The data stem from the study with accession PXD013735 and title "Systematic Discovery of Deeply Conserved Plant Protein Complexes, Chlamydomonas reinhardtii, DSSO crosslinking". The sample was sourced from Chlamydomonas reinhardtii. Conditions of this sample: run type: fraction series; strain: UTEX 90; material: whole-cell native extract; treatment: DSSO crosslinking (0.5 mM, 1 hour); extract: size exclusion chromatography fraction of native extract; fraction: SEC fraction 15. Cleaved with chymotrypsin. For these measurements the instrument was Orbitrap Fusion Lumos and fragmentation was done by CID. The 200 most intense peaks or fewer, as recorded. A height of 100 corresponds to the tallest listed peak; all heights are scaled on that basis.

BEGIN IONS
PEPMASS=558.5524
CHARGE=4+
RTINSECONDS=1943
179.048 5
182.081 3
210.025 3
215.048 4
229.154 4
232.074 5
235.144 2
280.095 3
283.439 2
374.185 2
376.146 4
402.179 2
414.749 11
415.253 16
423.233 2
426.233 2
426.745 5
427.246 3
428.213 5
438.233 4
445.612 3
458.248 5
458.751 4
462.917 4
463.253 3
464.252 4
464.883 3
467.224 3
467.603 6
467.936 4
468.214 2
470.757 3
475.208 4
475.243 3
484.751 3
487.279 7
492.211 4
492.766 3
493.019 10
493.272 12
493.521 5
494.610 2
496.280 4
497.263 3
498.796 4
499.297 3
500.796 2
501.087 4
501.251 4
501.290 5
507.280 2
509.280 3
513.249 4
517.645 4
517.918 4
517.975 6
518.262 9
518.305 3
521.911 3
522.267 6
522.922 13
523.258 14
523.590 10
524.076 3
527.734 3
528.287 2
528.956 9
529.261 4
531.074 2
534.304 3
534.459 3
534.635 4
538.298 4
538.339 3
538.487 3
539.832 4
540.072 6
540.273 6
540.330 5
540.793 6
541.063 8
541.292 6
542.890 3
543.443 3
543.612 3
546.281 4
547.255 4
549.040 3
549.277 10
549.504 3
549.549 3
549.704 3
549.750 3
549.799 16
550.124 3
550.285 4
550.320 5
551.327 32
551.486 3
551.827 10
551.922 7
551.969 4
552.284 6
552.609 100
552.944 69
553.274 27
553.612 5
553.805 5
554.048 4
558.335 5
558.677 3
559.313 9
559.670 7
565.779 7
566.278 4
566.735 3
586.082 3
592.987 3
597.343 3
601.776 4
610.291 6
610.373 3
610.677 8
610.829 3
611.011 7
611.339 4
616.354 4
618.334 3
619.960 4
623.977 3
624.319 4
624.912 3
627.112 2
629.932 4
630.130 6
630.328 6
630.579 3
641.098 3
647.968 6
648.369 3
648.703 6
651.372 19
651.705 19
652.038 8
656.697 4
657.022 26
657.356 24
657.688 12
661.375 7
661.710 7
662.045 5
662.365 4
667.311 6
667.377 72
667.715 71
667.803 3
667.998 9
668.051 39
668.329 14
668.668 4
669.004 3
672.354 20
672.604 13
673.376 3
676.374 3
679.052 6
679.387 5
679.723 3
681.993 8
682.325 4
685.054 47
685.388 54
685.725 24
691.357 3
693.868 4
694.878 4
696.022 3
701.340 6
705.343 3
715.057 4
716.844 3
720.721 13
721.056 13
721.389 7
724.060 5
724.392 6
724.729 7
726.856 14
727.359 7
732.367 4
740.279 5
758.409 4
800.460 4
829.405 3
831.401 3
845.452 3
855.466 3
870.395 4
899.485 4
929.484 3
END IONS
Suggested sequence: AC[+57.0215]GLVSKDALDKKIGKAPVTC[+57.0215]
Posterior probability: 99%
Alternatives: nothing close
Calculated monoisotopic mass: 2230.1814 Da | Bond coverage: 14 of 20 | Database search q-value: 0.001 | Neutral mass: 2230.180 Da | Cleavage: one end was not made by the enzyme | Residues whose order the peaks leave open: S6-K7, A9-D11, G15-K16, A17-V19
Fragment matches: 179.048 y1 +C[+57.0215], 280.095 y2 +T, 547.255 y5 +APV, 732.367 y7 +GK, 845.452 y8 +I, 423.233 y8²⁺, 487.279 y9²⁺ +K, 551.327 y10²⁺ +K, 467.603 y13³⁺ +ALD, 758.409 y14²⁺ +D, 610.677 y17³⁺ +VSK, 648.369 y18³⁺ +L, 667.377 y19³⁺ +G, 720.721 y20³⁺ +C[+57.0215], 540.793 y20⁴⁺, 232.074 b2 +AC[+57.0215], 402.179 b4 +GL, 501.251 b5 +V, 831.401 b8 +SKD, 565.779 b11²⁺ +ALD, 693.868 b13²⁺ +KK, 462.917 b13³⁺, 651.372 b19³⁺, 685.054 b20³⁺ +T, 374.185 a4, 554.048 p-H2O⁴⁺, 463.253 b13³⁺+i, 467.936 y13³⁺+i, 551.827 y10²⁺+i, 566.278 b11²⁺+i, 611.011 y17³⁺+i, 648.703 y18³⁺+i, 651.705 b19³⁺+i, 652.038 b19³⁺+2i, 667.715 y19³⁺+i, 668.051 y19³⁺+2i, 685.388 b20³⁺+i, 685.725 b20³⁺+2i, 721.056 y20³⁺+i, 721.389 y20³⁺+2i